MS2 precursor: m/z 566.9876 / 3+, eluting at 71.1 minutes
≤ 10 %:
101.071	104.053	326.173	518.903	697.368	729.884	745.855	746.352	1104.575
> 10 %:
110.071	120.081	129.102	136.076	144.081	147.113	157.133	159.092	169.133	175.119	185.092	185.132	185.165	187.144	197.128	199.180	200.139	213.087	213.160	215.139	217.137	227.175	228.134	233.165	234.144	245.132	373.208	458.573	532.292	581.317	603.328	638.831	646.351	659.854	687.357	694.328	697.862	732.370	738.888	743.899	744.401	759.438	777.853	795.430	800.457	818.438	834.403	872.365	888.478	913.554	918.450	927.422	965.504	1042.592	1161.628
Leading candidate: VILPDPVFNDQKVSK
Confidence: confident
Mods: none | Elemental formula: C78H127N19O23 | Calculated monoisotopic mass: 1697.9352 Da | Intensity explained: 44% | Cleavages seen: 8 of 14 | Neutral mass: 1697.941 Da
Fragment annotation:
ion	m/z
imm Q	101.071
imm F	120.081
y1-H2O	129.102
y1	147.113
a2	185.165
b2	213.160
y2	234.144
int(LPD)	326.173
y12^3+	458.573
y10^2+	581.317
y11^2+	638.831
y12^2+	687.357
y13^2+	743.899
y13^2+ 13C	744.401
y7	818.438
y8	965.504
y10	1161.628

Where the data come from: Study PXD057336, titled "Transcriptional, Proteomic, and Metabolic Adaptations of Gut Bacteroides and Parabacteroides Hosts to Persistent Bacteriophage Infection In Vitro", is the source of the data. The protease used was trypsin. Spectra from Orbitrap Exploris 480, fragmentation method HCD.